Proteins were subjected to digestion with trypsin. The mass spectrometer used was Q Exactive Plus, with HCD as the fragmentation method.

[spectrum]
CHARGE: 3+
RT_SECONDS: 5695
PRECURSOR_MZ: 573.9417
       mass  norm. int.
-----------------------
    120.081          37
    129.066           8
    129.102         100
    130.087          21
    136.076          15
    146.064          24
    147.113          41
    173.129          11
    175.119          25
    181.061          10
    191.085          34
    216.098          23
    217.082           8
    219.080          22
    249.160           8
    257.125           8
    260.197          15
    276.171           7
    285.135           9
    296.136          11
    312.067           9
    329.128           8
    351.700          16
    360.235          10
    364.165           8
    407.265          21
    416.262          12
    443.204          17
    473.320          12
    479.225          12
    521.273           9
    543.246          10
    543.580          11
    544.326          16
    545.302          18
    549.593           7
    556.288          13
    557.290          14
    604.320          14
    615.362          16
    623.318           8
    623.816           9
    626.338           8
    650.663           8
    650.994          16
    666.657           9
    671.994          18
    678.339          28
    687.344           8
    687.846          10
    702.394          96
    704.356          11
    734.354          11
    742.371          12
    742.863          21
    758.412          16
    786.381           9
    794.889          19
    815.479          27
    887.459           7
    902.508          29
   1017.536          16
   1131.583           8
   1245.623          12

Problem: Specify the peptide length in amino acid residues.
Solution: The peptide is 15 residues long.

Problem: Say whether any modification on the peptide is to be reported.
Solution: None.

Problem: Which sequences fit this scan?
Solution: {"MSQQNNDSISAHFIK": 0.99}

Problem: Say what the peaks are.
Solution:
120.081	immonium F
129.102	y1-H2O+
130.087	y1-NH3+
147.113	y1+
191.085	a2+
216.098	int(SQ)
219.080	b2+
257.125	int(QQ)
260.197	y2+
285.135	int(HF)
296.136	int(SAH)
329.128	b3-H2O+
351.700	y6++
407.265	y3+
443.204	int(SAHF)
544.326	y4+
557.290	y10-H2O++
615.362	y5+
623.318	y11++
623.816	y11++ M+1
678.339	y12-H2O++
687.344	y12++
687.846	y12++ M+1
702.394	y6+
742.371	y13-H2O++
742.863	y13-NH3++
786.381	y14-NH3++
794.889	y14++
815.479	y7+
902.508	y8+
1017.536	y9+
1131.583	y10+
1245.623	y11+